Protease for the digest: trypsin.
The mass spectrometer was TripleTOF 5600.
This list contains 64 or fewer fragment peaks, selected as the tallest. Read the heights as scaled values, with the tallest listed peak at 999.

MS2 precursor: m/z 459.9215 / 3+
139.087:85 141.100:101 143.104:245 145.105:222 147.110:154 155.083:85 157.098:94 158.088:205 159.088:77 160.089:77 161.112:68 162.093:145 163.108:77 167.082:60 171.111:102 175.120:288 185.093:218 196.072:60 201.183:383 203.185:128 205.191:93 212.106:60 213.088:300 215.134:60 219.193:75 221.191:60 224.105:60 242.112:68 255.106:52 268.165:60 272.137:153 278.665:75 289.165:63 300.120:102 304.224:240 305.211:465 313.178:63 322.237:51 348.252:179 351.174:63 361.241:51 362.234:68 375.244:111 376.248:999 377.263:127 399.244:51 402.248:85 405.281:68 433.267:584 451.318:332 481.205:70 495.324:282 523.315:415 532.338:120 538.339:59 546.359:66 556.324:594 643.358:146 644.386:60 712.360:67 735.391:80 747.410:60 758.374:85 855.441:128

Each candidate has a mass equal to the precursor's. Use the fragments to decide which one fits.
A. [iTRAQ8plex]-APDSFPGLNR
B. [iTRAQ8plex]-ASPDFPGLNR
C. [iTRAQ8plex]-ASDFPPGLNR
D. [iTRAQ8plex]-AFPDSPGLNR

D. Matched b and y ion counts: 6 for A, 6 for B, 6 for C and 11 for D.

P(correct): 99%
Ions assigned:
- 175.120: y1
- 289.165: y2
- 402.248: y3
- 556.324: y5
- 278.665: y5 2+
- 643.358: y6
- 758.374: y7
- 855.441: y8
- 376.248: b1
- 523.315: b2
- 735.391: b4
- 272.137: y2-NH3
- 313.178: y6-H2O 2+
- 348.252: a1
- 495.324: a2
- 268.165: internal PGL
- 300.120: internal PDS